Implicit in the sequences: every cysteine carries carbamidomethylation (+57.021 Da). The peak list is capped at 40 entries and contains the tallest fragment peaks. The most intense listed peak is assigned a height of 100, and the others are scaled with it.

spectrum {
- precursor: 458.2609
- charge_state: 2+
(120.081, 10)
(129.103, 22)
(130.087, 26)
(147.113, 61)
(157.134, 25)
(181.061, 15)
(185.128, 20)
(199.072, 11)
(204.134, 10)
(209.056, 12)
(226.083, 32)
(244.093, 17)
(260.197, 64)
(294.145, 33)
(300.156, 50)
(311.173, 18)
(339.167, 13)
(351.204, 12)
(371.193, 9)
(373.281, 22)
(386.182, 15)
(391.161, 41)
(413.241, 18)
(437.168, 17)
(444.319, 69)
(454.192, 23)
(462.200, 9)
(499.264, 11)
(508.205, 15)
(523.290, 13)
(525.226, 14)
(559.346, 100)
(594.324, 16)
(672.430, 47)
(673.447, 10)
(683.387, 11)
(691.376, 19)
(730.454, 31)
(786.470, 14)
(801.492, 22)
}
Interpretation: ENLDALLK [confident]
Molecular formula: C40H70N10O14
Monoisotopic mass: 914.5073 Da
Precursor mass error: -0.1 ppm
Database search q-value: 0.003
Taxon: Trichoplusia ni
Neutral mass: 914.507 Da
Order not fixed by the main ion series: none
Peaks accounted for:
* 559.346 = y5
* 444.319 = y4
* 260.197 = y2
* 147.113 = y1
* 300.156 = LDA internal
* 672.430 = y6
* 226.083 = b2-H2O
* 130.087 = y1-NH3
* 157.134 = AL-CO internal
* 454.192 = b4-H2O
* 373.281 = y3
* 129.103 = y1-H2O
* 185.128 = AL internal
* 413.241 = LDAL internal
* 244.093 = b2
* 525.226 = b5-H2O
* 786.470 = y7
* 339.167 = b3-H2O

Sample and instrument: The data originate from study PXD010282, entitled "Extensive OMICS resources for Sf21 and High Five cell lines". The study's record names Spodoptera frugiperda and Trichoplusia ni. The sample: strain: High Five; material: cells; extract: tryptic peptides, high pH reversed-phase prefractionated; method: MaxQuant Andromeda peak list, HCD FTMS. Cleavage enzyme: trypsin. Fragment m/z values are singly charged equivalents where a charge could be assigned, and as recorded otherwise.